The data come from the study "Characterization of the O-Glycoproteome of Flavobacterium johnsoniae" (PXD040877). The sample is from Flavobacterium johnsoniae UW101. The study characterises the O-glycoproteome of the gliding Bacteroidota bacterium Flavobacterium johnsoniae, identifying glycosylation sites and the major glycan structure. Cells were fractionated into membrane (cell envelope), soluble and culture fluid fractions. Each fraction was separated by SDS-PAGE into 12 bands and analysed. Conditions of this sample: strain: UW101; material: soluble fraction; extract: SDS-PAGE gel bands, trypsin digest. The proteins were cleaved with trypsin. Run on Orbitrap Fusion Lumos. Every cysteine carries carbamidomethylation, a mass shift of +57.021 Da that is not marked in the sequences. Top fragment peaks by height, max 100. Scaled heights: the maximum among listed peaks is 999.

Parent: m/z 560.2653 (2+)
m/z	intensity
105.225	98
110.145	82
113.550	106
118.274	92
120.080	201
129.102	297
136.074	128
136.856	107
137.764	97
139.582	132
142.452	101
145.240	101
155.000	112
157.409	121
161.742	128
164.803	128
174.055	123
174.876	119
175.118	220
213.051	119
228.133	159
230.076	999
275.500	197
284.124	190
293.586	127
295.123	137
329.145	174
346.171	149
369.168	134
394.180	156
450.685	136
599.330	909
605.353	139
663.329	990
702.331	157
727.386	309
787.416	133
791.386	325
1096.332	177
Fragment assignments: 175.118 (y_1 +R), 663.329 (y_5), 791.386 (y_6 +Q), 230.076 (b_2 +DN), 329.145 (b_3 +V), 599.330 (y_5-CH4SO), 727.386 (y_6-CH4SO), 213.051 (b_2-NH3)
Proposed peptide: DNVQPLM(ox)MR
Posterior probability: 0.50
Runners-up: DNVQPLMM(ox)R, probability 0.50
Source protein: Cytochrome c assembly protein (Fjoh_2951, A5FFP0)
Location: 261-269
Organism: Flavobacterium johnsoniae